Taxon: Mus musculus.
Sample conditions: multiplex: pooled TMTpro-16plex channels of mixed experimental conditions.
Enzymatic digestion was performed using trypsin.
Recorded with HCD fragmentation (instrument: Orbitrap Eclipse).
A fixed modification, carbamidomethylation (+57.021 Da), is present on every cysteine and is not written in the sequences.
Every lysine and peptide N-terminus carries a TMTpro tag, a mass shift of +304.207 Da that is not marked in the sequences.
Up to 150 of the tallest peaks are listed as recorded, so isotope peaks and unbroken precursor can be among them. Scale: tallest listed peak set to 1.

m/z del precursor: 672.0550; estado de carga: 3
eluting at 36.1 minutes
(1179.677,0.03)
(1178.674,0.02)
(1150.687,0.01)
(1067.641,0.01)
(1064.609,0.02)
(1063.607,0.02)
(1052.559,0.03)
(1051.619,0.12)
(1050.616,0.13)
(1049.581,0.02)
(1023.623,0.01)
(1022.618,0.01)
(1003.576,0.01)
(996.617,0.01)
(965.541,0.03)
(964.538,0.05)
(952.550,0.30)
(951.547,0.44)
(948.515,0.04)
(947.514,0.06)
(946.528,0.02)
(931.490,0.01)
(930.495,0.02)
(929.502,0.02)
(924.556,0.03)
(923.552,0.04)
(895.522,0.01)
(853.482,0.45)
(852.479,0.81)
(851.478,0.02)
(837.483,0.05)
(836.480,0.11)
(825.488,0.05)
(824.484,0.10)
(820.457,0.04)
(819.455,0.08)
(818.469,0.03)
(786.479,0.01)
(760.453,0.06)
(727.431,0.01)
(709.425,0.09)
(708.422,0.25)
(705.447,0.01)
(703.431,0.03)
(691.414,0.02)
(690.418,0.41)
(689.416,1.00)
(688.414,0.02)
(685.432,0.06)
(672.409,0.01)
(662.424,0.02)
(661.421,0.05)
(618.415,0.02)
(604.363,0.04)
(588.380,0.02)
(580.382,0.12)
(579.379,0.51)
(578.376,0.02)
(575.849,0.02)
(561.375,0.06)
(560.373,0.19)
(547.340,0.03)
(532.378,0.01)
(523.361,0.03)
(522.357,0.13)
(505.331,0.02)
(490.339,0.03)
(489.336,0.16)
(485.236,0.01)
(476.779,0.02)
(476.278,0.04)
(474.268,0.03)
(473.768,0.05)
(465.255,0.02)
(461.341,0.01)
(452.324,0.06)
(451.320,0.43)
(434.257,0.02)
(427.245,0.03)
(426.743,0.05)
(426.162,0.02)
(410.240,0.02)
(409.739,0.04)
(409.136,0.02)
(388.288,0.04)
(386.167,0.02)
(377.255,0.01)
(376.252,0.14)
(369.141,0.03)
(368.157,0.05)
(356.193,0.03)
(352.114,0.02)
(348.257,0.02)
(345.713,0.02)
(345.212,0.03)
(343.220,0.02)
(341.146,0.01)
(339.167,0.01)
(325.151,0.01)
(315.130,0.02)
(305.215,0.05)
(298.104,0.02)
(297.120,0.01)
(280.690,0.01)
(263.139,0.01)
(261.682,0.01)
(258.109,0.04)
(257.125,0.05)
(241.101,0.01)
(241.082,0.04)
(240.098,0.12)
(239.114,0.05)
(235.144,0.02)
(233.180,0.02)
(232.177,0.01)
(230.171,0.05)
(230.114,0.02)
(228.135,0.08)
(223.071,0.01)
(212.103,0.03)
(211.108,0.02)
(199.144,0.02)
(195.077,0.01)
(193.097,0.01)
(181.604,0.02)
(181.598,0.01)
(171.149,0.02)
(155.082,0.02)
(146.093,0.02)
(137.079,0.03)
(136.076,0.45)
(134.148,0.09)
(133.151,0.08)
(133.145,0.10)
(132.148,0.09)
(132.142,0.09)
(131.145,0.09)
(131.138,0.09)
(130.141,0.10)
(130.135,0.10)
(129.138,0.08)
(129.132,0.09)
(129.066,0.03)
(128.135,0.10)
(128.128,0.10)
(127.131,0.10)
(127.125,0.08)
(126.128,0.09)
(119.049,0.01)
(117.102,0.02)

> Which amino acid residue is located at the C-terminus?
Lysine [K].

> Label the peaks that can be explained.
451.320 = y1 +K; 522.357 = y2 +A; 261.682 = y2++; 579.379 = y3 +G; 708.422 = y4 +E; 836.480 = y5 +Q; 964.538 = y6 +Q; 1063.607 = y7 +V; 376.252 = b1 +A; 489.336 = b2 +L; 560.373 = b3 +A; 689.416 = b4 +E; 852.479 = b5 +Y; 951.547 = b6 +V; 1050.616 = b7 +V; 1178.674 = b8 +Q; 505.331 = y2-NH3; 818.469 = y5-H2O; 819.455 = y5-NH3; 409.739 = y5-H2O++; 946.528 = y6-H2O; 947.514 = y6-NH3; 473.768 = y6-H2O++; 348.257 = a1; 461.341 = a2; 532.378 = a3; 661.421 = a4; 824.484 = a5; 923.552 = a6; 1022.618 = a7; 1150.687 = a8; 129.066 = internal GA; 171.149 = internal VV-CO; 199.144 = internal VV; 228.135 = internal VQ; 230.114 = internal QE-CO; 235.144 = internal YV-CO; 240.098 = internal QE-H2O; 257.125 = internal QQ; 258.109 = internal QE; 263.139 = internal YV; 297.120 = internal QEG-H2O; 315.130 = internal QEG; 356.193 = internal VQQ; 368.157 = internal QQE-H2O; 386.167 = internal QQE; 485.236 = internal VQQE; 136.076 = imm(Y); 305.215 = whole tag; 126.128 = reporter ion; 127.125 = reporter ion; 127.131 = reporter ion; 128.128 = reporter ion; 128.135 = reporter ion; 129.132 = reporter ion; 129.138 = reporter ion; 130.135 = reporter ion; 130.141 = reporter ion; 131.138 = reporter ion; 131.145 = reporter ion; 132.142 = reporter ion; 132.148 = reporter ion; 133.145 = reporter ion; 133.151 = reporter ion; 134.148 = reporter ion; 137.079 = imm(Y) isotope; 241.101 = internal QE-H2O isotope; 377.255 = b1 isotope; 410.240 = y5-H2O++ isotope; 452.324 = y1 isotope; 474.268 = y6-H2O++ isotope; 490.339 = b2 isotope; 523.361 = y2 isotope; 561.375 = b3 isotope; 580.382 = y3 isotope; 662.424 = a4 isotope; 690.418 = b4 isotope; 709.425 = y4 isotope; 820.457 = y5-NH3 isotope; 825.488 = a5 isotope; 837.483 = y5 isotope; 853.482 = b5 isotope; 924.556 = a6 isotope; 948.515 = y6-NH3 isotope; 952.550 = b6 isotope; 965.541 = y6 isotope; 1023.623 = a7 isotope; 1051.619 = b7 isotope; 1064.609 = y7 isotope; 1179.677 = b8 isotope

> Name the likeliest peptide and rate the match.
ALAEYVVQQEGAK [firm, 99%]

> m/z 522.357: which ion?
The signal at m/z 522.357 corresponds to y2, namely the last 2 residues (AK), charge 1+.